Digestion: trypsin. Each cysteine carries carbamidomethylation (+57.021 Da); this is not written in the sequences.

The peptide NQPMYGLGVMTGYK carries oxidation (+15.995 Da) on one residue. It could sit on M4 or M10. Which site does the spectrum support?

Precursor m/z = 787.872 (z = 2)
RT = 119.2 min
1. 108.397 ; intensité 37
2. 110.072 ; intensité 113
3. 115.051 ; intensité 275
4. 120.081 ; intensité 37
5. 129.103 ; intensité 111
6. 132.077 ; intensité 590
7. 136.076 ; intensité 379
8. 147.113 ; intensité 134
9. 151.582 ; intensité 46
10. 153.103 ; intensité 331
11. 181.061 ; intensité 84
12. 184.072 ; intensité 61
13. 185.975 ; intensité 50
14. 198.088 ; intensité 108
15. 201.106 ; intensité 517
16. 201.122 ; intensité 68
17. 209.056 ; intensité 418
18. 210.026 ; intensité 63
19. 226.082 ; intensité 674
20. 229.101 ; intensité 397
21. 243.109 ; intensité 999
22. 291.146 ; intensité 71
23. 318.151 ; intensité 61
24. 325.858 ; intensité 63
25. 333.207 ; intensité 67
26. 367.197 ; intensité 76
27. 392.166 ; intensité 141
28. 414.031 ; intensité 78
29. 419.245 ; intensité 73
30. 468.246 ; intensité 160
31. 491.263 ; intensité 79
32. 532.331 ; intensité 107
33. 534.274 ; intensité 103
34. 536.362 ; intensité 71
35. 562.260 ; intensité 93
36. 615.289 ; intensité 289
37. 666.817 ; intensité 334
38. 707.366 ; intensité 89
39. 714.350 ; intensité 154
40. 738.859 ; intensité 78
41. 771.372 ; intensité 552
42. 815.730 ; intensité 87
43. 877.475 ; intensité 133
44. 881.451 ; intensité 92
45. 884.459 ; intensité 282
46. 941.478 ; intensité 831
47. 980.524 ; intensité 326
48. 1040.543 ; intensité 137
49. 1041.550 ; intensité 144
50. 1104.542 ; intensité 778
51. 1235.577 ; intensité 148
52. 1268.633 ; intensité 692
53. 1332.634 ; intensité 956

The residue carrying it is M10: NQPMYGLGVM[+15.9949]TGYK. It is M10, and not M4, that fits y7 at 771.372, y9 at 941.478 and y10 at 1104.542.

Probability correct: 99%
Assigned peaks:
129.10	y1-H2O
136.08	Imm-Y
147.11	y1
201.11	int. PM-CO
226.08	b2-NH3
229.10	int. PM
243.11	b2
367.20	y3
392.17	int. PMY
468.25	y4
615.29	y5
666.82	y12++
714.35	y6
771.37	y7
877.48	y9-CH4SO
884.46	y8
941.48	y9
1040.54	y10-CH4SO
1041.55	y10-CH4SO 13C
1104.54	y10
1235.58	y11
1268.63	y12-CH4SO
1332.63	y12